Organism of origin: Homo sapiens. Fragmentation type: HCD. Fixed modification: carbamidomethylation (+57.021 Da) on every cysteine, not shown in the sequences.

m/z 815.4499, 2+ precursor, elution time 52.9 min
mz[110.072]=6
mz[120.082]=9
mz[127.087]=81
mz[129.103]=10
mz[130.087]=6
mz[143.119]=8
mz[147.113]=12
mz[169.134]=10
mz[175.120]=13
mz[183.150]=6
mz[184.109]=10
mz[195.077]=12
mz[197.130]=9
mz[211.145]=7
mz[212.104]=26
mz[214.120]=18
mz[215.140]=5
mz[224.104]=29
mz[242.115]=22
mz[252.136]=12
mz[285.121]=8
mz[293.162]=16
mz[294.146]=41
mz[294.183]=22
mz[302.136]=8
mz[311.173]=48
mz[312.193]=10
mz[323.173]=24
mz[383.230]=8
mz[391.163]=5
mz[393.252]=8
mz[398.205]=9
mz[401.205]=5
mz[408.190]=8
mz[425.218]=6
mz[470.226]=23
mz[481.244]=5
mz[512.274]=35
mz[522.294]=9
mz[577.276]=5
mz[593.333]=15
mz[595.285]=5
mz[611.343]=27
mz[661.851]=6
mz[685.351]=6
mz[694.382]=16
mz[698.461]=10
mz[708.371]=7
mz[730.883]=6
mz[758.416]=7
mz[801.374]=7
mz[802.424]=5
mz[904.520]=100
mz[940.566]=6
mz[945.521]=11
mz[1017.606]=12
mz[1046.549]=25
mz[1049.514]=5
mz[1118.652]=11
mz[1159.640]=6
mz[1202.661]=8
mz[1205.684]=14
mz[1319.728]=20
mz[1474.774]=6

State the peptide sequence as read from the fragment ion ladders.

Given a precursor m/z of 815.4499 and a charge of 2+, the neutral mass equals 1628.885 Da.

Start at 19.018 (water plus a proton) and follow the y series from the C-terminus:
y1 147.113: +128.095 = K
y2 294.183: +147.070 = F
y3 393.252: +99.069 = V
y4 522.294: +129.042 = E
y5 593.333: +71.039 = A
y6 694.382: +101.049 = T
y8 904.520: +210.138 = a gap consistent with L/I + P
y9 1017.606: +113.086 = L/I
y10 1118.652: +101.046 = T
y11 1205.684: +87.032 = S
y12 1319.728: +114.044 = N
Remainder from the last y ion to MH+: 310.16 = a gap that this step does not resolve

b series, reading in from the N-terminus, initial value a proton (1.007):
b2 212.104: +211.097 = a gap consistent with N + P
b3 311.173: +99.069 = V
b4 425.218: +114.045 = N

Sequence with mass gaps: <gap 211.097>VNSTL<gap 210.138>TAEVFK. L = Leu or Ile.

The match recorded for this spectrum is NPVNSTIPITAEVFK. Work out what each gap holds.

211.097 Da is NP, whose residues add up to 211.096.
210.138 Da is PI, whose residues add up to 210.137.
Its calculated mass is 1628.877 Da, and the precursor gives 1628.885.

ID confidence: very high
Labelled peaks: {"y1": 147.113, "y2": 294.183, "y3": 393.252, "y4": 522.294, "y5": 593.333, "y6": 694.382, "y8": 904.520, "y9": 1017.606, "y10": 1118.652, "y11": 1205.684, "y12": 1319.728, "b2": 212.104, "b3": 311.173, "b4": 425.218, "y1-H2O": 129.103, "y1-NH3": 130.087, "b2-NH3": 195.077, "b3-H2O": 293.162, "b3-NH3": 294.146, "b4-NH3": 408.190, "b6-H2O": 595.285, "b7-H2O": 708.371, "a2": 184.109, "internal PV-CO": 169.134, "internal IP-CO": 183.150, "internal PV": 197.130, "internal IP": 211.145, "internal VN": 214.120, "internal TI": 215.140, "internal TAE": 302.136, "internal TIP": 312.193, "internal PITA": 383.230, "internal PVNS": 398.205, "internal TAEV": 401.205, "internal PITAE": 512.274, "internal PITAEV": 611.343, "imm F": 120.082}